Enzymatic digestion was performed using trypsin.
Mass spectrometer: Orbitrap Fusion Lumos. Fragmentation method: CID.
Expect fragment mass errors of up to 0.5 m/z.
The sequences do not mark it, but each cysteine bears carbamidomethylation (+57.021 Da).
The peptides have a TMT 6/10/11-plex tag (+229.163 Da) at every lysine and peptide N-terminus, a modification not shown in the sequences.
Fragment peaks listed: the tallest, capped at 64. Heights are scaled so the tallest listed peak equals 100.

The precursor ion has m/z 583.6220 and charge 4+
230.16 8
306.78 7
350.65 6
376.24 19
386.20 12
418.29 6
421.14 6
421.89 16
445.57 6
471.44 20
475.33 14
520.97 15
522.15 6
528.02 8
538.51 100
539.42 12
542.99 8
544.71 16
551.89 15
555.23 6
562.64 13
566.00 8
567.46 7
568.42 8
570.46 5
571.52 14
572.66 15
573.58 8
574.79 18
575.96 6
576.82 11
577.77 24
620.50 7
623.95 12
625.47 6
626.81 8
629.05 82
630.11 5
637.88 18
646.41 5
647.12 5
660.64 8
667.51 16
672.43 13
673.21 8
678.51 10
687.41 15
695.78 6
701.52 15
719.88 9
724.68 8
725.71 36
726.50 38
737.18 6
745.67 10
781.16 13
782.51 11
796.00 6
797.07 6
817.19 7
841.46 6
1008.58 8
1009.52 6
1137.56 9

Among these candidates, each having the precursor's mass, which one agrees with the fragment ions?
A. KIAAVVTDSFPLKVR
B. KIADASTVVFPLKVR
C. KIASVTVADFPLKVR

Candidate A. Counting the matched b and y ions gives 17 for A, 11 for B and 13 for C.

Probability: 99%
Identified fragments: 538.51 (y7²⁺), 629.05 (b8²⁺), 726.50 (y4-H2O), 471.44 (b5²⁺), 544.71 (y13³⁺), 520.97 (b6²⁺ or y12³⁺), 571.52 (b7²⁺), 781.16 (y12²⁺), 672.43 (b9²⁺ or a2), 562.64 (b7-H2O²⁺), 386.20 (b3²⁺), 745.67 (y11²⁺), 841.46 (y5), 695.78 (y10²⁺), 646.41 (y9²⁺)